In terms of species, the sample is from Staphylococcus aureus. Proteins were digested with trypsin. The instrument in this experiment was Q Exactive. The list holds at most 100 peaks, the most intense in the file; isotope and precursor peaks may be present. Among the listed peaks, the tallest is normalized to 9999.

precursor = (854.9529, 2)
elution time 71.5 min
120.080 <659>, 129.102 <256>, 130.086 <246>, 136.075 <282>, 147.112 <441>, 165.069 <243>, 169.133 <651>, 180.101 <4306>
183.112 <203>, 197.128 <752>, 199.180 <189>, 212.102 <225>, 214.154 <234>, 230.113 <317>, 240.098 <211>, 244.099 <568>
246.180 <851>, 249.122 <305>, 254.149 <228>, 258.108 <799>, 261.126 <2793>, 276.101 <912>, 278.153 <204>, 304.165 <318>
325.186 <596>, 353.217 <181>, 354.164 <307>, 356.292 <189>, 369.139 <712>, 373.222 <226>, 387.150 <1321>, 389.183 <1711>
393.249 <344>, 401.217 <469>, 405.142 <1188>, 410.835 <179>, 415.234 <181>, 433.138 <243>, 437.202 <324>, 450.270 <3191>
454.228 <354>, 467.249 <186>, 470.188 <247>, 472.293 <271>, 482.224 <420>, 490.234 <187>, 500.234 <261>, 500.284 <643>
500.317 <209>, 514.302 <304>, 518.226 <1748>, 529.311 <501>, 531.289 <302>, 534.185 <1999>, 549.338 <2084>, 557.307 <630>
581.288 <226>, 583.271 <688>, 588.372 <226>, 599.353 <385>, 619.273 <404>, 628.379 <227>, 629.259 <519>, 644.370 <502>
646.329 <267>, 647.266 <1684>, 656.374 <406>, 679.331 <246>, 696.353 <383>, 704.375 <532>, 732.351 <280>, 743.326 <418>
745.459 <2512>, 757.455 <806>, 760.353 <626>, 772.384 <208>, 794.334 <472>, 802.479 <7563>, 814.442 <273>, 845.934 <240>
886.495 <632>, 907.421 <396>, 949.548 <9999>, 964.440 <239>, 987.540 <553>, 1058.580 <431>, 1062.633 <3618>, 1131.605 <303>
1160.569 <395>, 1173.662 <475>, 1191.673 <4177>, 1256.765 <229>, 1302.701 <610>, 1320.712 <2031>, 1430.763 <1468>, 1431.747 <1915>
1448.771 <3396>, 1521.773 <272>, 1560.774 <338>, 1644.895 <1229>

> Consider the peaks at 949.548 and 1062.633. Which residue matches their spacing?
The residue mass of leucine or isoleucine (L/I) is 113.084, which matches the gap of 113.085.

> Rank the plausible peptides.
IM(+15.99)QEEIFGPVVGFVK
ID confidence: very strong, 99%

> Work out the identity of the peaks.
120.080: immonium F
129.102: y1-H2O+
130.086: y1-NH3+
147.112: y1+
197.128: b2-CH4SO+
230.113: internal QE-CO
240.098: internal QE-H2O
246.180: y2+
254.149: internal GPV
258.108: internal QE
261.126: b2+
276.101: internal M(+15.99)Q
304.165: internal VGF
325.186: b3-CH4SO+
353.217: internal GPVV
369.139: internal QEE-H2O
387.150: internal QEE
389.183: b3+
393.249: y3+
401.217: internal FGPV
405.142: internal M(+15.99)QE
415.234: internal IFGP
450.270: y4+
454.228: b4-CH4SO+
490.234: a4+
500.234: internal QEEI
500.284: internal PVVGF
518.226: b4+
534.185: internal M(+15.99)QEE
549.338: y5+
583.271: b5-CH4SO+
599.353: internal PVVGFV
619.273: a5+
629.259: b5-H2O+
647.266: b5+
696.353: b6-CH4SO+
743.326: b6-NH3+
745.459: y7+
760.353: b6+
802.479: y8+
907.421: b7+
949.548: y9+
964.440: b8+
1062.633: y10+
1160.569: b10+
1173.662: y11-H2O+
1191.673: y11+
1302.701: y12-H2O+
1320.712: y12+
1430.763: y13-H2O+
1431.747: y13-NH3+
1448.771: y13+

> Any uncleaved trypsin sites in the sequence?
It has none.

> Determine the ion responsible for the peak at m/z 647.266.
m/z 647.266 is identified as b5+, representing the first 5 residues (IMQEE), charge 1+.

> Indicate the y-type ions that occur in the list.
y1, y2, y3, y4, y5, y7, y8, y9, y10, y11, y12 and y13.

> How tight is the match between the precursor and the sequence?
The calculated m/z equals 854.9526; accordingly, the error equals +0.4 ppm.